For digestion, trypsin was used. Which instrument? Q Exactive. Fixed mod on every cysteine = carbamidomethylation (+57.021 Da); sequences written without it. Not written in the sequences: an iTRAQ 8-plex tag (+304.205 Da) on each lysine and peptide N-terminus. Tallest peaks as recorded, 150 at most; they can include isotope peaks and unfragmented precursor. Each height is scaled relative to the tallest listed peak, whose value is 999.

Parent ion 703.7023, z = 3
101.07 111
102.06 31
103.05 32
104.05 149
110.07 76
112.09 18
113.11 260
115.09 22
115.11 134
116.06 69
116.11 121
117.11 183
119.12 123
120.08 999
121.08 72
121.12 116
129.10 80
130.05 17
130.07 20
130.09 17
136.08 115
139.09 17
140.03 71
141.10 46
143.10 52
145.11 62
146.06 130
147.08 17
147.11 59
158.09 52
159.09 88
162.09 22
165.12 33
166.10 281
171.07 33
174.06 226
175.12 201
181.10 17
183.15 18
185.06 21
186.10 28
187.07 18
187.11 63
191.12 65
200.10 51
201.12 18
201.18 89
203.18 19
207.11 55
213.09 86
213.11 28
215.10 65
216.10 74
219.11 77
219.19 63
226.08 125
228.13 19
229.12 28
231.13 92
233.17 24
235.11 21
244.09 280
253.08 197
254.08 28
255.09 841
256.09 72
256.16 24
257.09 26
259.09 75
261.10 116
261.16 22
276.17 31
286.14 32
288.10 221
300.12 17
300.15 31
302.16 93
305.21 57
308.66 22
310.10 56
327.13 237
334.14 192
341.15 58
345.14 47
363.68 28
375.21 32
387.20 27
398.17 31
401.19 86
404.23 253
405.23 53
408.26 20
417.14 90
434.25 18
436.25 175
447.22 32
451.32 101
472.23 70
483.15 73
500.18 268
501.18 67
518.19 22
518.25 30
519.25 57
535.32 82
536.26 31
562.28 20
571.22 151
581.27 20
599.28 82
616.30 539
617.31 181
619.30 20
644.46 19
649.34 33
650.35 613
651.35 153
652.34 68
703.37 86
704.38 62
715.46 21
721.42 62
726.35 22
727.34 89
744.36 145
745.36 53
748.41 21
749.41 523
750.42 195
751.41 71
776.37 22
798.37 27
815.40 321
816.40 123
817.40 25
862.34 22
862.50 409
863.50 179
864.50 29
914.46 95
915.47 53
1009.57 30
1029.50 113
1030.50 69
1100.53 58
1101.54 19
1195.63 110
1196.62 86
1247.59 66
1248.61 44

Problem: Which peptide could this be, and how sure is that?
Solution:
- MVDVIFADVAQPDQTR, secure

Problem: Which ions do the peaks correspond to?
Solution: 175.12 is y1; 276.17 is y2; 404.23 is y3; 519.25 is y4; 616.30 is y5; 308.66 is y5++; 744.36 is y6; 815.40 is y7; 914.46 is y8; 1029.50 is y9; 1100.53 is y10; 1247.59 is y11; 436.25 is b1; 535.32 is b2; 650.35 is b3; 749.41 is b4; 862.50 is b5; 1009.57 is b6; 1195.63 is b8; 158.09 is y1-NH3; 387.20 is y3-NH3; 599.28 is y5-NH3; 726.35 is y6-H2O; 727.34 is y6-NH3; 363.68 is y6-H2O++; 798.37 is y7-NH3; 408.26 is a1; 721.42 is a4; 286.14 is int. ADV; 327.13 is int. DQT-H2O; 334.14 is int. FAD; 341.15 is int. QPD; 345.14 is int. DQT; 447.22 is int. IFAD; 101.07 is imm. Q; 104.05 is imm. M; 112.09 is imm. R-NH3; 305.21 is tag ion; 113.11 is tag reporter; 115.11 is tag reporter; 116.11 is tag reporter; 117.11 is tag reporter; 119.12 is tag reporter; 121.12 is tag reporter; 405.23 is y3 iso1; 617.31 is y5 iso1; 651.35 is b3 iso1; 745.36 is y6 iso1; 750.42 is b4 iso1; 816.40 is y7 iso1; 817.40 is y7 iso2; 863.50 is b5 iso1; 864.50 is b5 iso2; 1030.50 is y9 iso1; 1101.54 is y10 iso1

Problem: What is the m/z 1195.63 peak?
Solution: m/z 1195.63 corresponds to b8, i.e. the first 8 residues (MVDVIFAD), charge 1+.

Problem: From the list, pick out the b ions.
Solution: b1, b2, b3, b4, b5, b6 and b8.

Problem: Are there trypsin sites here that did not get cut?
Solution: Count: 0.